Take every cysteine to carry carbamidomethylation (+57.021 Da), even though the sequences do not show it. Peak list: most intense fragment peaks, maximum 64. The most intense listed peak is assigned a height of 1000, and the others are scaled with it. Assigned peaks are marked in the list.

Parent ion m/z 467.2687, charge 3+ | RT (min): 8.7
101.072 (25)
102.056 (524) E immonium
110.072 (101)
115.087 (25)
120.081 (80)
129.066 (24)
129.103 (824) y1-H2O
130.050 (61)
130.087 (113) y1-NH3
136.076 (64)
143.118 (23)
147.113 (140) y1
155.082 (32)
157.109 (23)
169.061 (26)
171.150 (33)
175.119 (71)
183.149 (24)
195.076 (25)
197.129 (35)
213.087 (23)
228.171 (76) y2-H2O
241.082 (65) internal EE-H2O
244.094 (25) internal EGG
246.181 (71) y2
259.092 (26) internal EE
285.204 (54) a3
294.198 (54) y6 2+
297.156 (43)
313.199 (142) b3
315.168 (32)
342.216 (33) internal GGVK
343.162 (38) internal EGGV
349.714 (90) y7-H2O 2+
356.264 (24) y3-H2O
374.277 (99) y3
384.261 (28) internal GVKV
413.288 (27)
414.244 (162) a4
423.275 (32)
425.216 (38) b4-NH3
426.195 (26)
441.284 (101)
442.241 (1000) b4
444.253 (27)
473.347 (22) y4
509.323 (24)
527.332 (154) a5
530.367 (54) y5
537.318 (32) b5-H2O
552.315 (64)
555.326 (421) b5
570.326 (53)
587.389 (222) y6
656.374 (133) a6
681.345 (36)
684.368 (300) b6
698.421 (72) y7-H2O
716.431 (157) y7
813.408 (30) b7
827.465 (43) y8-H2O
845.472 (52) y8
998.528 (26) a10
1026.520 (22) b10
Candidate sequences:
  RGVEIEEGGVKVK - confident, 99%
Precursor error: +0.9 ppm | Matched intensity: 82% | Backbone bonds with an ion: 10 of 12 | Protein match: Septin-1 (SEPTIN1, Q8WYJ6) | Observed mass: 1398.784 Da | Order not shown by the fragments: R1-V3

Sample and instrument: organism=Homo sapiens. The sample: material: peripheral blood mononuclear cells; treatment: untreated control; extract: cytoplasmic proteins; method: LC-MS/MS, Q Exactive. The digestion used trypsin. Spectra were acquired by HCD fragmentation.